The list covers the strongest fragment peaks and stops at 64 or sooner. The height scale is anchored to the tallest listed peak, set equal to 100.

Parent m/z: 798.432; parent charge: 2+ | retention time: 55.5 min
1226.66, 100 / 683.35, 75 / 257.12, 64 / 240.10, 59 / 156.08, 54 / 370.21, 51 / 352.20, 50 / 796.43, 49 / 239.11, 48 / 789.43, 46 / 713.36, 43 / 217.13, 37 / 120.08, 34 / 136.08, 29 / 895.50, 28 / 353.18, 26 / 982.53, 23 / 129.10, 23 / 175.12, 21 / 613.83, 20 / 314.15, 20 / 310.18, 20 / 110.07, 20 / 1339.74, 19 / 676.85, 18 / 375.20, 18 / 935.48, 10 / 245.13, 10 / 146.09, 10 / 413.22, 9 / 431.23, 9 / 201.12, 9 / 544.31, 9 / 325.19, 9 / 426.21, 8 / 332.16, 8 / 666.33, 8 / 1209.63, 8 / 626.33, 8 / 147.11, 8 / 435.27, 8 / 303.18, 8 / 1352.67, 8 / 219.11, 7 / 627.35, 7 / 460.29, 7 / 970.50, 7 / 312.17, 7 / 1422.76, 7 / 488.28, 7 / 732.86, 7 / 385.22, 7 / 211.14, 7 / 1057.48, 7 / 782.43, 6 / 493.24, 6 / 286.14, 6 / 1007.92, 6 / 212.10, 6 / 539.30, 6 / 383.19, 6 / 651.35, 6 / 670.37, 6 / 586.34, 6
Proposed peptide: QQLPFSVIGSLNGVH
Match confidence: very strong, 99%
Competing matches: -
Modifications: none; Formula: C72H114N20O21; Share of listed intensity explained: 72%; Bond coverage: 10 of 14; Organism: Homo sapiens
Ions assigned:
110.07  imm(H)
120.08  imm(F)
156.08  y1+
201.12  internal-SL
211.14  internal-LP
217.13  internal-PF-CO
239.11  b2-H2O+
240.10  b2-NH3+
245.13  internal-PF
257.12  b2+
312.17  y3+
314.15  internal-PFS-H2O
332.16  internal-PFS
352.20  b3-H2O+
353.18  b3-NH3+
370.21  b3+
426.21  y4+
431.23  internal-PFSV
544.31  internal-PFSVI
613.83  y12++
626.33  y6+
670.37  y13++
683.35  y7+
782.43  b7-H2O+
789.43  prec-H2O++
796.43  y8+
895.50  y9+
982.53  y10+
1209.63  y12-NH3+
1226.66  y12+
1339.74  y13+
1422.76  b14-H2O+

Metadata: Sample from Homo sapiens. Fragmentation was done with HCD.